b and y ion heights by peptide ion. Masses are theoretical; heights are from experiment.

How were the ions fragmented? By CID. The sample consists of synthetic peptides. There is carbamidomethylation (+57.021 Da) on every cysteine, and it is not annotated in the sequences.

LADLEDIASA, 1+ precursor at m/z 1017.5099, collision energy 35
413.239,3(b4) 542.282,9(b5) 605.278,1(y6) 657.309,27(b6) 718.362,1(y7) 770.393,95(b7) 833.389,2(y8) 841.430,100(b8) 928.462,57(b9)

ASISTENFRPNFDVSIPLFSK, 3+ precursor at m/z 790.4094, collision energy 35
359.193,3(b4) 381.213,2(y3) 503.751,2(b9^2+) 589.283,1(b6) 591.350,29(y5) 682.833,32(b12^2+) 703.326,2(b7) 704.434,5(y6) 740.347,4(b13^2+) 760.417,34(y13^2+)
833.951,17(y14^2+) 850.394,4(b8) 889.939,2(b16^2+) 890.535,28(y8) 955.494,37(y16^2+) 1006.495,67(b9) 1049.534,100(y18^2+) 1068.542,1(b19^2+) 1106.076,8(y19^2+) 1152.630,2(y10)
1363.726,4(y12) 1364.659,3(b12)

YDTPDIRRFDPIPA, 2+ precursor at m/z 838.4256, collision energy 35
397.245,2(y4) 542.817,18(y9^2+) 592.225,2(b5) 600.330,4(y10^2+) 640.307,63(b10^2+) 648.857,1(y11^2+) 688.833,3(b11^2+) 699.380,100(y12^2+) 745.375,6(b12^2+) 793.902,1(b13^2+)
1279.607,7(b10)

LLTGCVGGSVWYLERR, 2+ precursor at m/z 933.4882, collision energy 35
328.223,5(b3) 331.220,51(y2) 385.245,5(b4) 460.263,19(y3) 545.275,14(b5) 554.799,11(y8^2+) 573.347,27(y4) 583.309,22(y9^2+) 611.820,19(y10^2+) 644.344,19(b6)
661.354,32(y11^2+) 736.410,14(y5) 741.370,19(y12^2+) 758.387,11(b8) 769.880,59(y13^2+) 820.404,100(y14^2+) 845.419,19(b9) 846.432,19(b15^2+) 876.946,43(y15^2+) 922.489,16(y6)
944.487,11(b10) 1021.558,19(y7) 1108.590,14(y8) 1130.566,11(b11) 1165.611,8(y9) 1222.633,27(y10) 1293.630,11(b12) 1321.701,8(y11) 1406.714,8(b13) 1535.756,16(b14)
1538.753,5(y13) 1691.857,84(b15)

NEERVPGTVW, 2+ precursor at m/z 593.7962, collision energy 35
205.097,30(y1) 244.093,4(b2) 304.166,21(y2) 363.182,1(b6^2+) 373.135,3(b3) 405.213,3(y3) 407.732,2(y7^2+) 442.217,9(b8^2+) 462.235,3(y4) 472.253,2(y8^2+)
491.751,97(b9^2+) 529.237,12(b4) 536.775,9(y9^2+) 559.287,97(y5) 628.305,100(b5) 658.356,5(y6) 725.358,2(b6) 782.379,5(b7) 814.457,6(y7) 883.427,30(b8)
943.500,9(y8) 982.495,68(b9)

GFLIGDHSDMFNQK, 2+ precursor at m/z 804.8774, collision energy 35
275.171,10(y2) 318.181,24(b3) 389.214,17(y3) 414.206,2(b8^2+) 431.265,7(b4) 435.195,7(y7^2+) 471.719,7(b9^2+) 488.287,7(b5) 503.724,10(y8^2+) 536.283,15(y4)
537.240,10(b10^2+) 561.238,7(y9^2+) 589.748,20(y10^2+) 603.314,12(b6) 610.774,7(b11^2+) 646.290,71(y11^2+) 667.323,59(y5) 702.832,63(y12^2+) 731.825,27(b13^2+) 740.373,44(b7)
776.367,34(y13^2+) 782.350,80(y6) 827.405,7(b8) 869.382,34(y7) 942.432,34(b9) 1006.441,44(y8) 1073.472,24(b10) 1121.468,22(y9) 1178.490,100(y10) 1220.541,39(b11)
1291.574,20(y11) 1334.583,22(b12) 1462.642,20(b13)

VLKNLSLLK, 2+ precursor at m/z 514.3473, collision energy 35
147.113,2(y1) 213.160,9(b2) 228.152,1(b4^2+) 260.197,7(y2) 341.255,2(b3) 373.281,4(y3) 384.753,2(b7^2+) 408.271,100(y7^2+) 441.295,1(b8^2+) 455.298,8(b4)
460.313,13(y4) 464.813,61(y8^2+) 568.382,5(b5) 573.397,13(y5) 655.414,4(b6) 687.440,69(y6) 768.498,9(b7) 815.535,73(y7) 881.582,15(b8) 928.619,4(y8)

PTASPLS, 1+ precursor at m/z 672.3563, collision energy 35
199.108,2(b2) 219.134,1(y2) 270.145,4(b3) 316.187,64(y3) 357.177,77(b4) 403.219,25(y4) 454.230,13(b5) 474.256,6(y5) 567.314,100(b6) 575.304,5(y6)

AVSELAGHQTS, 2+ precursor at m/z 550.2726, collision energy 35
171.113,2(b2) 207.098,1(y2) 335.156,2(y3) 383.198,2(b8^2+) 387.187,2(b4) 447.227,2(b9^2+) 465.220,10(y9^2+) 472.215,6(y4) 497.751,100(b10^2+) 500.271,10(b5)
514.754,3(y10^2+) 529.237,20(y5) 571.309,10(b6) 600.274,11(y6) 628.330,2(b7) 713.358,4(y7) 765.389,5(b8) 842.400,1(y8) 893.448,6(b9) 929.432,8(y9)
994.495,4(b10)

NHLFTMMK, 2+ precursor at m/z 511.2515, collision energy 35
147.113,2(y1) 252.109,52(b2) 278.153,7(y2) 365.193,29(b3) 409.194,3(y3) 454.230,42(y7^2+) 613.309,3(b5) 657.310,50(y5) 744.350,9(b6) 770.394,100(y6)
875.390,14(b7)

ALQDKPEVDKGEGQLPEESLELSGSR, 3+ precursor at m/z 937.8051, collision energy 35
313.187,1(b3) 319.172,1(y3) 406.204,3(y4) 428.214,6(b4) 519.289,6(y5) 556.309,3(b5) 591.312,2(b11^2+) 602.296,7(y11^2+) 648.331,6(y6) 655.833,5(b12^2+)
658.838,4(y12^2+) 684.344,1(b13^2+) 748.373,5(b14^2+) 761.415,6(y7) 782.404,6(b7) 804.915,30(b15^2+) 844.410,2(y16^2+) 848.447,11(y8) 853.441,2(b16^2+) 881.473,11(b8)
908.458,16(y17^2+) 917.963,3(b17^2+) 965.971,7(y18^2+) 977.490,9(y9) 982.484,8(b18^2+) 996.500,11(b9) 1015.505,5(y19^2+) 1026.000,3(b19^2+) 1082.542,2(b20^2+) 1106.532,4(y10)
1124.595,4(b10) 1128.553,73(y21^2+) 1147.063,3(b21^2+) 1181.616,4(b11) 1192.601,13(y22^2+) 1203.585,100(y11) 1247.121,2(b23^2+) 1250.114,10(y23^2+) 1310.659,2(b12) 1316.669,11(y12)
1319.148,2(b25^2+) 1444.728,1(y13) 1495.739,2(b14) 1501.749,5(y14) 1608.823,3(b15) 1687.813,3(y16)